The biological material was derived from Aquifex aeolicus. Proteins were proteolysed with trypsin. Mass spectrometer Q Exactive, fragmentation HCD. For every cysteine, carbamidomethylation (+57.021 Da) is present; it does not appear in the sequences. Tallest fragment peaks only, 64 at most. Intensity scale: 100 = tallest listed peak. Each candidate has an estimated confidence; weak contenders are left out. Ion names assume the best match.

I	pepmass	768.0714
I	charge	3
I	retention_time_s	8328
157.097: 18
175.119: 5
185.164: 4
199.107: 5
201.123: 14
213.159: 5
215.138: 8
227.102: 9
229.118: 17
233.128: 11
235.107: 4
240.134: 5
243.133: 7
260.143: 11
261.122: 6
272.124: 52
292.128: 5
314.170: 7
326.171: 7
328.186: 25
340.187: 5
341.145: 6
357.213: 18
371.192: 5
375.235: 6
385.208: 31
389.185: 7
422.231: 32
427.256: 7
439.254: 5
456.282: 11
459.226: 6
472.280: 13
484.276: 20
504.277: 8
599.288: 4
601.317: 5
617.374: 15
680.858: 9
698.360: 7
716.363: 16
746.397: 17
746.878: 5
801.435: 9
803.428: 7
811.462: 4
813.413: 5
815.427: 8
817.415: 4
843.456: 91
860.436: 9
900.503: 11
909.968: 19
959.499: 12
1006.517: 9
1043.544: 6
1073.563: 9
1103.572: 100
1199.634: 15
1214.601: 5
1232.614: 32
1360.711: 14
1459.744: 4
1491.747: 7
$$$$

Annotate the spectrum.
157.097 b2+, 175.119 y1+, 185.164 internal LV-CO, 199.107 internal EP-CO, 201.123 internal LS, 213.159 internal LV, 215.138 internal EL-CO, 227.102 internal EP, 229.118 internal DL, 233.128 internal PY-CO, 243.133 internal EL, 260.143 internal MK, 261.122 internal PY, 272.124 b3+, 314.170 internal VVD, 328.186 internal VDL, 340.187 internal PEL, 357.213 a4+, 375.235 y3+, 385.208 b4+, 389.185 internal MKE, 422.231 y7++, 427.256 internal VDLV, 456.282 a5+, 459.226 internal VDIM, 484.276 b5+, 504.277 y4+, 680.858 y11++, 746.397 y6+, 811.462 b8+, 843.456 y7+, 860.436 y14++, 909.968 y15++, 959.499 y16++, 1006.517 y8+, 1073.563 y18++, 1103.572 y9+, 1199.634 b11+, 1214.601 y10-H2O+, 1232.614 y10+, 1360.711 y11+, 1459.744 b13+, 1491.747 y12+

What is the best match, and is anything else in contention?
{"GVDLVVDIMKEPYPELELSR": "high, 99%"}

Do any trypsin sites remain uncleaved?
Total missed: 1 (after K10).